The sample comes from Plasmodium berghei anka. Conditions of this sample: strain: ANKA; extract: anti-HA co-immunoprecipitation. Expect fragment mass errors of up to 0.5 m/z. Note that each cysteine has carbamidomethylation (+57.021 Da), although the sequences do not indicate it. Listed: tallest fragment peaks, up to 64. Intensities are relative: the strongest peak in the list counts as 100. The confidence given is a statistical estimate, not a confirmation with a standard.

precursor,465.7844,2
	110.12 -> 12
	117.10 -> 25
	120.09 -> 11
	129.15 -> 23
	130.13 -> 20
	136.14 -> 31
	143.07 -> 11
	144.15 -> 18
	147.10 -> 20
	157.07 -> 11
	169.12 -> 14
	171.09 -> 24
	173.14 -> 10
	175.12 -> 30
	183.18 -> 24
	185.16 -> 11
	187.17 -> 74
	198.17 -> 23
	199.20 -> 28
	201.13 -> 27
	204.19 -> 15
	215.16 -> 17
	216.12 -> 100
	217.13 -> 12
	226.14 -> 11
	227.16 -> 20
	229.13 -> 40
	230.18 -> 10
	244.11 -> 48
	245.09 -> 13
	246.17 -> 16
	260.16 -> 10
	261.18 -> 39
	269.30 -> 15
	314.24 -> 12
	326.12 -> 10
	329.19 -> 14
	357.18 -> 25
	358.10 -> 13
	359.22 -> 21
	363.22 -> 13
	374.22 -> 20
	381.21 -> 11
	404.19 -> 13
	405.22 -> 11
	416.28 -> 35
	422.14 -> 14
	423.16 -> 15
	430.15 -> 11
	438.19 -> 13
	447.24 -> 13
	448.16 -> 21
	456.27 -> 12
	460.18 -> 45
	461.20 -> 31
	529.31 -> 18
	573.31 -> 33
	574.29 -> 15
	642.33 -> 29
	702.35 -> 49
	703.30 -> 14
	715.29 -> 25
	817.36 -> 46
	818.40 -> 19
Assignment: IN(deam)KLSLNK (prob. 99%)
Modified residues: deamidation on N2
Molecular formula: C41H75N11O13
Calculated monoisotopic mass: 929.5546 Da
Precursor error: -0.4 ppm
Intensity explained: 26%
Backbone bonds with an ion: 7 of 7
Order not shown by the fragments: none
Matched peaks: y1 at 147.10 | y2 at 261.18 | y3 at 374.22 | y4 at 461.20 | y6 at 702.35 | y7 at 817.36 | b2 at 229.13 | b3 at 357.18 | y1-H2O at 129.15 | a2 at 201.13 | a3 at 329.19 | y6 13C at 703.30 | y7 13C at 818.40